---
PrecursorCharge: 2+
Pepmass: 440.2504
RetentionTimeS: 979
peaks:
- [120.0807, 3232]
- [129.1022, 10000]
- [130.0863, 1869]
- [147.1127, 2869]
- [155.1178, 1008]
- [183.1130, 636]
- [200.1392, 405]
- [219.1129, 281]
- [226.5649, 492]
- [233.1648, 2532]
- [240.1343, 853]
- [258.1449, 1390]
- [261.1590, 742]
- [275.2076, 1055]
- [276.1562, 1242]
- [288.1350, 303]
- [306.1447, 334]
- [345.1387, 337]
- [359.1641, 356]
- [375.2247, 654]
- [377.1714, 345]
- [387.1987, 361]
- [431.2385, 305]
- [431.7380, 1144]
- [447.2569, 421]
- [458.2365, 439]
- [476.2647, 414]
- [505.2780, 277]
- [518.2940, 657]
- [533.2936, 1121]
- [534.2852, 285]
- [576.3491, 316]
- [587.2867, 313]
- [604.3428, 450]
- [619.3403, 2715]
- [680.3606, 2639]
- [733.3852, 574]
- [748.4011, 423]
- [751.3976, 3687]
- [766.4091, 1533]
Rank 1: KAFGTVEK, 99%
Modifications: none
Formula: C40H66N10O12
Precursor error: +0.1 ppm
Matched intensity: 70%
Bond coverage: 7 of 7
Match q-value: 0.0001
Observed mass: 878.486 Da
Order not fixed by the main ion series: none
Assignments:
  147.1127 y1 +K
  276.1562 y2 +E
  375.2247 y3 +V
  476.2647 y4 +T
  533.2936 y5 +G
  680.3606 y6 +F
  751.3976 y7 +A
  200.1392 b2 +KA
  505.2780 b5 +FGT
  604.3428 b6 +V
  733.3852 b7 +E
  129.1022 y1-18
  130.0863 y1-17
  258.1449 y2-18
  183.1130 b2-17
  387.1987 b4-17
  576.3491 a6
  431.2385 precursor-18^2
  431.7380 precursor-17^2
  219.1129 internal AF
  288.1350 internal FGT-18
  306.1447 internal FGT
  120.0807 immonium F

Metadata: The biological material was derived from Fervidobacterium pennivorans DSM 9078. Digest: trypsin. Spectra were acquired on Orbitrap Exploris 480.